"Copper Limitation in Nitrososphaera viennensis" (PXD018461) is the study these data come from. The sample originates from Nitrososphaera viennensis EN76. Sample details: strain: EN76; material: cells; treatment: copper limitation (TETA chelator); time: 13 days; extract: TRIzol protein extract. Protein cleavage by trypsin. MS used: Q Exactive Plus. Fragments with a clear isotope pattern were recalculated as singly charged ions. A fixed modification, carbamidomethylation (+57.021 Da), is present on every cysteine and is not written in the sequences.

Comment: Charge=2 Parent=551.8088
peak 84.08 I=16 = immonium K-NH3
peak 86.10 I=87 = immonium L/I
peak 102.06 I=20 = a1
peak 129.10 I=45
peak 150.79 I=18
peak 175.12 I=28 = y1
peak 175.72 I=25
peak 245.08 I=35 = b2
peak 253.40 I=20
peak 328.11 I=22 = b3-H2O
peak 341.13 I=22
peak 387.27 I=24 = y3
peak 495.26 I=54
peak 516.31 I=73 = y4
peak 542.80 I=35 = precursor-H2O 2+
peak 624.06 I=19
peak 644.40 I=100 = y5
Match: EDTLKEIVR
Estimated confidence: confident, 99%
Alternatives: none in contention
Modifications: none; From protein: A-type ATP synthase subunit A (atpA, A0A060HN08); Measured neutral mass: 1101.603 Da; Order not shown by the fragments: E1-D2, T3-L4, I7-V8